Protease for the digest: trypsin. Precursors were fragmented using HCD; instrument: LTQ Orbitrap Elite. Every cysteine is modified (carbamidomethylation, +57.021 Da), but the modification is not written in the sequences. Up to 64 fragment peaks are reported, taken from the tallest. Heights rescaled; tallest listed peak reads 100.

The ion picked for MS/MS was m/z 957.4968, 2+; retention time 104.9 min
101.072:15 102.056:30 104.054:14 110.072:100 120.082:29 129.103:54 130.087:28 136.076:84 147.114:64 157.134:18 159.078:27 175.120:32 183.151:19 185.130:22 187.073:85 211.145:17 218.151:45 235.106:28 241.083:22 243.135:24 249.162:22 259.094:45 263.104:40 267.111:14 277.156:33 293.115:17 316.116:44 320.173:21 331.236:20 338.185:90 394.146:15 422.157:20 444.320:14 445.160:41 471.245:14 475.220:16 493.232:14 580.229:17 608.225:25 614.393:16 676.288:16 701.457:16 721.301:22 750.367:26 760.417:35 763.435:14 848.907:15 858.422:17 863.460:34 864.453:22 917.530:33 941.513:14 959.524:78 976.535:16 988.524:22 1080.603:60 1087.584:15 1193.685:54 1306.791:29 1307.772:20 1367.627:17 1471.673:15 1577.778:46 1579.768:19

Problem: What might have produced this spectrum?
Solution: GEEEYLLYTDKEILAK
Est. probability: 99%

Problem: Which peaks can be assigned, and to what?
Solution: 102.06 = imm. E, 129.10 = y1-18, 130.09 = y1-17, 136.08 = imm. Y, 147.11 = y1, 159.08 = a2, 187.07 = b2, 218.15 = y2, 316.12 = b3, 331.24 = y3, 422.16 = internal-EEY, 444.32 = y4, 445.16 = b4, 493.23 = internal-LYTD, 580.23 = a5, 608.23 = b5, 701.46 = y6, 721.30 = b6, 917.53 = y8, 1080.60 = y9, 1193.69 = y10

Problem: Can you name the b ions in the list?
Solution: b2, b3, b4, b5 and b6.

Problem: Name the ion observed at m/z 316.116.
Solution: Peak m/z 316.116 -> b3: the first 3 residues (GEE), charge 1+.

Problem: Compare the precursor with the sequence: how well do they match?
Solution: The computed m/z is 957.4908; the error is therefore +6.3 ppm.